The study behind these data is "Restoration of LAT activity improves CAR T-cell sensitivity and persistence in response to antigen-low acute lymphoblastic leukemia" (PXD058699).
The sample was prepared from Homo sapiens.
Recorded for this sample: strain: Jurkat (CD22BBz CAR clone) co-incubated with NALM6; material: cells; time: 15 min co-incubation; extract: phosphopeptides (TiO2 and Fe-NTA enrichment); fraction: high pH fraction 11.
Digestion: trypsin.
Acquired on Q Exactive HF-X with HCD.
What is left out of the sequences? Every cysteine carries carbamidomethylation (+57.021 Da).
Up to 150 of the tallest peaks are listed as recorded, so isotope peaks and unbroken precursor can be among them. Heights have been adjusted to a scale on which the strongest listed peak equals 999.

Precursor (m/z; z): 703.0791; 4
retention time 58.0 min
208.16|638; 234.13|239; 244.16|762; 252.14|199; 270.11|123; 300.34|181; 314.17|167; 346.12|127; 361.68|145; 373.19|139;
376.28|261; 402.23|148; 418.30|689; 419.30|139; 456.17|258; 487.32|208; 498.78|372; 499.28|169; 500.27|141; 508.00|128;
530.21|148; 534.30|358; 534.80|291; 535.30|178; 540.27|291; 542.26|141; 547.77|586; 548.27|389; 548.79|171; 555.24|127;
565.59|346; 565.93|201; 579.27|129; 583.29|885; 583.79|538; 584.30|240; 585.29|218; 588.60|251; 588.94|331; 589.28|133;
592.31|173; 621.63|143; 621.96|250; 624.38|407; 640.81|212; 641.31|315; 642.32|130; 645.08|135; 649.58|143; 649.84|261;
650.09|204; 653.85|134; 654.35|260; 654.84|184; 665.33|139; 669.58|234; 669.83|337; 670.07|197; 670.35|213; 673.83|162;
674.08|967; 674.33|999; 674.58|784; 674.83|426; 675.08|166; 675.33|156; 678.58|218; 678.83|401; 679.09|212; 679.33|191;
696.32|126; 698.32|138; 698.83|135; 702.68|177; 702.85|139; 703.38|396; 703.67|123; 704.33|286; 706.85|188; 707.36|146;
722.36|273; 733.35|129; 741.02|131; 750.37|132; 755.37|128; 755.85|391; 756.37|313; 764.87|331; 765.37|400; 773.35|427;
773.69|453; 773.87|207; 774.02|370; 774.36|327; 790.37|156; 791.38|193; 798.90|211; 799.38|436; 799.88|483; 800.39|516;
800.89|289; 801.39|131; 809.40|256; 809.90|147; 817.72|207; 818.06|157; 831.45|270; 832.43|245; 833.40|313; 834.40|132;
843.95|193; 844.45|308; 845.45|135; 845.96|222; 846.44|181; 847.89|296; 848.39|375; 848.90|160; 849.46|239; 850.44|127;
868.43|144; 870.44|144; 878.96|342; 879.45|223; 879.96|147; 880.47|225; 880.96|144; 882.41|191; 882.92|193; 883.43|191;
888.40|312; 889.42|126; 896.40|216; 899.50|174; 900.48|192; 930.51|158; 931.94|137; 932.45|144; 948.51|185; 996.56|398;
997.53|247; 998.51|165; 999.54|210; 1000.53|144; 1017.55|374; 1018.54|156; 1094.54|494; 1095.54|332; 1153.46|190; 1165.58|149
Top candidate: EK[Label:2H(4)]K[Label:2H(4)]PGDGEVS[Phospho]PSTEDAPFQHS[Phospho]PLGK[Label:2H(4)] [probable]
PTMs: a SILAC label on K2, a SILAC label on K3, phosphorylation on S10, phosphorylation on S21 and a SILAC label on K25 | Error: +2.7 ppm | Bonds covered: 9 of 24 | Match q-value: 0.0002 | Protein's organism: Homo sapiens | Observed mass: 2808.287 Da | Order not fixed by the main ion series: E1-E8, V9-S10, P11-S12, T13-E14, P17-Q19, H20-S21, P22-L23, G24-K25
Ion assignments:
y10 2+: 583.29
b2-H2O: 244.16
y4: 418.30
y2: 208.16
y9 2+: 547.77
y10 2+ M+1: 583.79
y9: 1094.54
y6-H3PO4: 624.38
precursor-H3PO4 4+ M+1: 678.83
y9-H3PO4: 996.56
y13 2+: 755.85
y9 2+ M+1: 548.27
y15 2+ M+1: 848.39
b10-H3PO4: 1017.55
y9-H3PO4 2+: 498.78
y10-H3PO4 2+: 534.30
y15 3+: 565.59
y9 M+1: 1095.54
b12-H2O 2+: 641.31
y15 2+: 847.89
y10-H3PO4 2+ M+1: 534.80
y6: 722.36
b8-H2O: 831.45
b3-H2O: 376.28
internal-PGDGE: 456.17
b16-H3PO4 2+: 809.40
b8-NH3: 832.43
y10 2+ M+2: 584.30
b8: 849.46
precursor-H3PO4 4+: 678.58
precursor-H3PO4 4+ M+2: 679.09
y11 2+: 640.81
y15-H3PO4 2+: 798.90
y5-H3PO4: 487.32
y15 3+ M+1: 565.93
y16-H3PO4 2+: 882.41
y13-H3PO4 2+: 706.85
y10-H3PO4 2+ M+2: 535.30
y8-H3PO4: 899.50
y9-H3PO4 2+ M+1: 499.28
y15 2+ M+2: 848.90
b9-H2O: 930.51
y10: 1165.58
internal-PSTED: 530.21
internal-K[Label:2H(4)]PGD: 402.23
b16-H3PO4 2+ M+1: 809.90
y13-H3PO4 2+ M+1: 707.36
y6 2+: 361.68
internal-PFQ: 373.19
y4 M+1: 419.30
y17-H3PO4 2+: 931.94
precursor-NH3 4+: 698.83
y14-H3PO4 2+: 750.37
internal-TED: 346.12
internal-PGDGEV: 555.24
y12-H2O 2+: 696.32
internal-PGD: 270.11